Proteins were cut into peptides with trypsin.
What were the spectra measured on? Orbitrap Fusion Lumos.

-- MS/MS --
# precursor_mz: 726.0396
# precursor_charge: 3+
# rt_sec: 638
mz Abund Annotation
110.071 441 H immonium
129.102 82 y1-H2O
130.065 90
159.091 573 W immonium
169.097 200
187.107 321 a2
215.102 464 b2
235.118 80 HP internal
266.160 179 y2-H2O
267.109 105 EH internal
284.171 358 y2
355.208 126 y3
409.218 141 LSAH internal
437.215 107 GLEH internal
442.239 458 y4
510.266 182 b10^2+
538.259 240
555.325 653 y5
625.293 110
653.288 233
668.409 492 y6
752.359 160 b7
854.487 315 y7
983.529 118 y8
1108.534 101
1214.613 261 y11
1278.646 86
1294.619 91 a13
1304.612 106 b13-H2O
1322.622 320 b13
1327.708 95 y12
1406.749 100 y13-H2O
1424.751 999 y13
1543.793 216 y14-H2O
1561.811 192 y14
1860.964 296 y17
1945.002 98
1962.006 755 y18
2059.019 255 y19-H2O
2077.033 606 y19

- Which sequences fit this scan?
  1) VDTGLEHPIGSSEWLLSAHK | 99%

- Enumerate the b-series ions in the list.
  b2, b7, b10 and b13.

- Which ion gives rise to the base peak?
  m/z 1424.751 is identified as y13, representing the last 13 residues (PIGSSEWLLSAHK), charge 1+.

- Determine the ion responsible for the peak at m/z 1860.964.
  The ion y17 gives the peak at m/z 1860.964; it corresponds to the last 17 residues (GLEHPIGSSEWLLSAHK), charge 1+.

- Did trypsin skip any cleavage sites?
  No missed sites.